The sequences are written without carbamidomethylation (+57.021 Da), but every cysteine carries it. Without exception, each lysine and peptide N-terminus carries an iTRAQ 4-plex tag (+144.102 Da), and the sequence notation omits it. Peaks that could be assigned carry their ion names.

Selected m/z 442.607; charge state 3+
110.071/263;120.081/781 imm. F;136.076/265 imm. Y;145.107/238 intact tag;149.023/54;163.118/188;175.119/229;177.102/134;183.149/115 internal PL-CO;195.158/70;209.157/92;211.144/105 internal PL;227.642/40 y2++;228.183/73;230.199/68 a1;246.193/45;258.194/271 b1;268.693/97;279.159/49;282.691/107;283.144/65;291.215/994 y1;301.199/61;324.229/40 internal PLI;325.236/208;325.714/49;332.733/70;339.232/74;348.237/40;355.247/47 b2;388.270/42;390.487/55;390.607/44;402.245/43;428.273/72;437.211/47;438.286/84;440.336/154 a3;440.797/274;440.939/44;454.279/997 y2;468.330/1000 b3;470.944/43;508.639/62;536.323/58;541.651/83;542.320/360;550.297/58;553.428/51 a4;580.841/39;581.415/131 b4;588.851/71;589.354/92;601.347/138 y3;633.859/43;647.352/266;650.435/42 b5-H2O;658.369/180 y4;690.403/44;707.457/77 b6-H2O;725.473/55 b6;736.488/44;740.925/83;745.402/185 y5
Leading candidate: LPLISGFYK
Confidence: firm
Alternatives: -
Modifications: only the fixed ones
Chemical formula: C60[13C]6H104N12[15N]2O14
Matched intensity: 60%
Bond coverage: 8 of 8
Protein: DNA-dependent protein kinase catalytic subunit (PRKDC, P78527)
Protein's organism: Homo sapiens
Measured neutral mass: 1324.799 Da
Order not shown by the fragments: none

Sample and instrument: The material is from Homo sapiens. Quantitative proteomics comparing a metastatic clone of the colorectal cancer cell line HCT116 with its non-metastatic parent clone. Samples were iTRAQ 4-plex labelled (metastatic: 116/117. Sample conditions: strain: HCT116; material: cells; health: colorectal cancer; itraq mix: metastatic clone (116, 117) vs non-metastatic parent clone (114, 115). enzyme=trypsin. Measured on LTQ Orbitrap Velos.